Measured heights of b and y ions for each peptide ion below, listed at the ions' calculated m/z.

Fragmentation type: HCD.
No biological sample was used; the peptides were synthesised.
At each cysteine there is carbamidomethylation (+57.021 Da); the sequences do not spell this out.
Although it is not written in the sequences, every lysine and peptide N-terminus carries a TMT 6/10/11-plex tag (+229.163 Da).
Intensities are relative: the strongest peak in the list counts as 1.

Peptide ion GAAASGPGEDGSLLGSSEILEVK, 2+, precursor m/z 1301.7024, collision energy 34
287.19, 0.10 "b1+"
358.23, 0.27 "b2+"
376.28, 0.95 "y1+"
429.27, 0.50 "b3+"
475.34, 0.74 "y2+"
500.30, 0.64 "b4+"
587.34, 0.64 "b5+"
604.39, 0.48 "y3+"
644.36, 0.47 "b6+"
717.47, 0.41 "y4+"
798.43, 0.12 "b8+"
830.55, 0.25 "y5+"
927.47, 0.29 "b9+"
959.60, 0.09 "y6+"
980.03, 0.12 "y17++"
1008.54, 0.07 "y18++"
1042.50, 1.00 "b10+"
1046.63, 0.15 "y7+"
1099.52, 0.10 "b11+"
1133.66, 0.16 "y8+"
1186.55, 0.22 "b12+"
1190.68, 0.53 "y9+"
1299.64, 0.25 "b13+"
1303.77, 0.28 "y10+"
1412.72, 0.33 "b14+"
1416.85, 0.12 "y11+"
1469.74, 0.13 "b15+"
1503.88, 0.05 "y12+"
1556.78, 0.09 "b16+"
1560.90, 0.43 "y13+"
1675.93, 0.11 "y14+"

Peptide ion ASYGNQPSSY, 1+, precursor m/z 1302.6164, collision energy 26
301.21, 0.05 "b1+"
388.24, 0.05 "b2+"
453.20, 0.06 "y4+"
551.30, 0.12 "b3+"
581.26, 0.01 "y5+"
608.32, 0.06 "b4+"
722.37, 0.19 "b5+"
850.43, 1.00 "b6+"
915.38, 0.04 "y8+"
947.48, 0.04 "b7+"
1002.42, 0.04 "y9+"
1034.51, 0.11 "b8+"
1121.54, 0.16 "b9+"

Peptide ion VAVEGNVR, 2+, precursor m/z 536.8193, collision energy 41
175.12, 1.00 "y1+"
274.19, 0.14 "y2+"
329.24, 0.51 "b1+"
388.23, 0.04 "y3+"
400.28, 0.66 "b2+"
445.25, 0.71 "y4+"
499.34, 0.65 "b3+"
574.29, 0.14 "y5+"
628.39, 0.40 "b4+"
673.36, 0.16 "y6+"
685.41, 0.47 "b5+"
744.40, 0.71 "y7+"
799.45, 0.61 "b6+"

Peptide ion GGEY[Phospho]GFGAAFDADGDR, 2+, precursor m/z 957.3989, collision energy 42
175.12, 0.69 "y1+"
287.19, 0.14 "b1+"
290.15, 0.04 "y2+"
344.21, 0.12 "b2+"
347.17, 1.00 "y3+"
462.19, 0.09 "y4+"
473.26, 0.22 "b3+"
533.23, 0.44 "y5+"
648.26, 0.04 "y6+"
716.29, 0.04 "b4+"
773.31, 0.11 "b5+"
795.33, 0.03 "y7+"
866.36, 0.03 "y8+"
920.38, 0.05 "b6+"
937.40, 0.02 "y9+"
977.40, 0.10 "b7+"
994.42, 0.04 "y10+"
1048.43, 0.07 "b8+"
1119.47, 0.03 "b9+"
1198.51, 0.03 "y12+"

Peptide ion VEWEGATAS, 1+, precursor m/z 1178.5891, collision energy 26
329.24, 0.21 "b1+"
458.28, 0.51 "b2+"
535.24, 0.01 "y6+"
644.36, 0.40 "b3+"
721.32, 0.03 "y7+"
773.40, 1.00 "b4+"
830.42, 0.36 "b5+"
850.36, 0.03 "y8+"
901.46, 0.93 "b6+"
1002.51, 0.85 "b7+"
1073.55, 0.92 "b8+"

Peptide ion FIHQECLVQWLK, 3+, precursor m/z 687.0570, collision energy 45
314.19, 0.23 "b3++"
376.28, 0.58 "y1+"
377.24, 0.65 "b1+"
378.22, 0.64 "b4++"
442.75, 0.49 "b5++"
489.36, 0.43 "y2+"
490.32, 1.00 "b2+"
522.76, 0.24 "b6++"
627.38, 0.84 "b3+"
675.44, 0.20 "y3+"
755.44, 0.10 "b4+"
803.50, 0.08 "y4+"
884.48, 0.08 "b5+"
902.57, 0.03 "y5+"
1044.51, 0.03 "b6+"
1157.60, 0.01 "b7+"

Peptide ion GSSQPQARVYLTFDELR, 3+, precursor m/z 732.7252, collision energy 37
175.12, 0.69 "y1+"
287.19, 0.07 "b1+"
288.20, 1.00 "y2+"
374.22, 0.07 "b2+"
417.25, 0.69 "y3+"
461.26, 0.10 "b3+"
521.29, 0.17 "b8++"
532.27, 0.03 "y4+"
570.82, 0.07 "b9++"
589.31, 0.66 "b4+"
652.35, 0.10 "b10++"
679.34, 0.07 "y5+"
691.88, 0.03 "y11++"
708.89, 0.14 "b11++"
759.42, 0.21 "b12++"
780.39, 0.17 "y6+"
804.43, 0.10 "y13++"
814.43, 0.07 "b6+"
832.95, 0.07 "b13++"
868.46, 0.07 "y14++"
885.46, 0.03 "b7+"
890.46, 0.86 "b14++"
893.47, 0.14 "y7+"
911.98, 0.03 "y15++"
954.99, 0.38 "b15++"
955.49, 0.38 "y16++"
1011.53, 0.14 "b16++"
1056.54, 0.17 "y8+"
1155.60, 0.14 "y9+"

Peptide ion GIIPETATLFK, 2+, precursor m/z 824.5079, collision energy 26
287.19, 0.04 "b1+"
376.28, 0.14 "y1+"
400.28, 0.36 "b2+"
513.36, 0.96 "b3+"
523.34, 0.12 "y2+"
568.33, 0.03 "y8++"
624.87, 0.03 "y9++"
636.43, 0.06 "y3+"
737.48, 0.06 "y4+"
739.46, 0.06 "b5+"
808.51, 0.05 "y5+"
840.50, 0.04 "b6+"
909.56, 0.09 "y6+"
911.54, 0.05 "b7+"
1012.59, 0.05 "b8+"
1038.60, 0.02 "y7+"
1125.67, 0.07 "b9+"
1135.66, 1.00 "y8+"
1248.74, 0.15 "y9+"
1272.74, 0.06 "b10+"
1361.82, 0.02 "y10+"

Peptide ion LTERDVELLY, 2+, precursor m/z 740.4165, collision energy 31
182.08, 0.07 "y1+"
295.17, 0.13 "y2+"
343.25, 0.04 "b1+"
422.74, 0.14 "b5++"
444.30, 0.02 "b2+"
472.27, 0.02 "b6++"
536.80, 0.46 "b7++"
537.29, 0.15 "y4+"
573.34, 0.03 "b3+"
593.34, 0.76 "b8++"
649.88, 1.00 "b9++"
844.47, 0.02 "b5+"
907.49, 0.04 "y7+"
943.54, 0.01 "b6+"
1072.58, 0.16 "b7+"
1137.58, 0.10 "y9+"
1185.67, 0.21 "b8+"
1298.75, 0.05 "b9+"

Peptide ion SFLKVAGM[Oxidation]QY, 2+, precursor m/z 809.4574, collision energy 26
310.14, 0.11 "y2+"
317.20, 0.15 "b1+"
457.18, 0.04 "y3+"
464.27, 0.11 "b2+"
514.20, 0.06 "y4+"
517.34, 0.37 "b5++"
552.86, 0.66 "b6++"
577.35, 0.13 "b3+"
581.37, 0.17 "b7++"
585.23, 0.08 "y5+"
654.89, 0.48 "b8++"
684.30, 0.08 "y6+"
718.92, 1.00 "b9++"
934.61, 0.23 "b4+"
1033.68, 0.22 "b5+"
1041.56, 0.16 "y7+"
1104.72, 0.20 "b6+"
1154.64, 0.07 "y8+"
1161.74, 0.11 "b7+"
1301.71, 0.10 "y9+"
1308.78, 0.08 "b8+"

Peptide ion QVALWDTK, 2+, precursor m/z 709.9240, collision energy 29
358.23, 0.42 "b1+"
376.28, 0.10 "y1+"
457.30, 0.34 "b2+"
477.32, 1.00 "y2+"
528.33, 0.33 "b3+"
592.35, 0.23 "y3+"
641.42, 0.41 "b4+"
778.43, 0.44 "y4+"
827.50, 0.17 "b5+"
891.51, 0.26 "y5+"
942.52, 0.85 "b6+"
962.55, 0.41 "y6+"
1043.57, 0.08 "b7+"
1061.62, 0.42 "y7+"

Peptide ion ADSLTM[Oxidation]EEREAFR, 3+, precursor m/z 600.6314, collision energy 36
175.12, 1.00 "y1+"
301.21, 0.11 "b1+"
322.19, 0.11 "y2+"
339.69, 0.39 "y5++"
393.22, 0.36 "y3+"
404.21, 0.99 "y6++"
416.23, 0.51 "b2+"
468.73, 0.12 "y7++"
503.27, 0.70 "b3+"
522.27, 0.24 "y4+"
616.35, 0.64 "b4+"
639.81, 0.05 "b9++"
692.83, 0.12 "y11++"
704.33, 0.11 "b10++"
717.40, 0.33 "b5+"
739.85, 0.09 "b11++"
813.39, 0.13 "b12++"
993.48, 0.05 "b7+"